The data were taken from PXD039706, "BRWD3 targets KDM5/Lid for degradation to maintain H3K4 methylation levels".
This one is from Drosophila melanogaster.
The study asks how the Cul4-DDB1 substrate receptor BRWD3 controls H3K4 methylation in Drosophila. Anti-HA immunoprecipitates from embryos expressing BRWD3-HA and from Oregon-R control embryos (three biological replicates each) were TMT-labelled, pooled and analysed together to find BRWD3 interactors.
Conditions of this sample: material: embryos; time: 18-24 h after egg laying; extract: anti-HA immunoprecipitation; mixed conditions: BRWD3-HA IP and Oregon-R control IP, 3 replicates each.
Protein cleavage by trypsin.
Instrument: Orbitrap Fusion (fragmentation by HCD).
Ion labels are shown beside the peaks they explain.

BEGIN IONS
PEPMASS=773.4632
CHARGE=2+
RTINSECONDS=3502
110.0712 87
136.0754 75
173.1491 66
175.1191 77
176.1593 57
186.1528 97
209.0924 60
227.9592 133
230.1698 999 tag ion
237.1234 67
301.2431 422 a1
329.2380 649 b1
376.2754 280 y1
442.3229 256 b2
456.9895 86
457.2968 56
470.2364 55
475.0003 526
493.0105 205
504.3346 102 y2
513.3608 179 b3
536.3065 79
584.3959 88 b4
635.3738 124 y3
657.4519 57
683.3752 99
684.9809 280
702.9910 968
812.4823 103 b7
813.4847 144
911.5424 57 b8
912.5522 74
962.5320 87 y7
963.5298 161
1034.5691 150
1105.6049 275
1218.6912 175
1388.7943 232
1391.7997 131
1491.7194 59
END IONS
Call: [TMT6plex]-VIAAGGNVMQK[TMT6plex] (99%)
Chemical formula: C62[13C]8H122N16[15N]2O18S
Theoretical neutral mass: 1544.9114 Da
Share of listed intensity explained: 42%
Bond coverage: 8 of 10
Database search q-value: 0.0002
From protein: Unconventional myosin ID (Myo31DF, Q23978)
Species: Drosophila melanogaster
Measured neutral mass: 1544.912 Da
Residues the ladder does not order: G5-N7